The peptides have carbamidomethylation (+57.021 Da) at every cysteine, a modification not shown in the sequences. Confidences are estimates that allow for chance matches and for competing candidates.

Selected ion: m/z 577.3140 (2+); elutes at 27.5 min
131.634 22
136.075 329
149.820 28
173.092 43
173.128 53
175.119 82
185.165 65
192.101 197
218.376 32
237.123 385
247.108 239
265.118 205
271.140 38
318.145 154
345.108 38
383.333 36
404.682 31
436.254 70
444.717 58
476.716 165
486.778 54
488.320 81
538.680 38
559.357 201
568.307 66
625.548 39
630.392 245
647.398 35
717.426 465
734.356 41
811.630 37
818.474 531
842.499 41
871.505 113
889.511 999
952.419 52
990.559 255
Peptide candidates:
1. YTATSAASILR (99%)
Calculated monoisotopic mass: 1152.6139 Da
Precursor mass error: -0.4 ppm
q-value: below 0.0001
Protein: Potassium-transporting ATPase ATP-binding subunit (kdpB1, A0A0D8FTC7)
Residues: 671-681
Order taken from the database: S8-L10
Fragment ions: y9 889.511, y8 818.474, y7 717.426, a2 237.123, imm. Y 136.075, y10 990.559, y6 630.392, b2-H2O 247.108, b2 265.118, y5 559.357, b3-H2O 318.145, y9-H2O 871.505, y1 175.119, y4 488.320, y9-H2O^2 436.254, parent-H2O^2 568.307, y10-H2O^2 486.778, internal-TA 173.092

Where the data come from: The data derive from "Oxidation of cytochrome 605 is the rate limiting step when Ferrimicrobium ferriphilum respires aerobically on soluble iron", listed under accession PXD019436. Taxonomy: Ferrimicrobium acidiphilum DSM 19497. Experimental condition: strain: DSM 19497; material: cells. The digesting enzyme was trypsin. Precursors were fragmented using HCD; instrument: Orbitrap Fusion.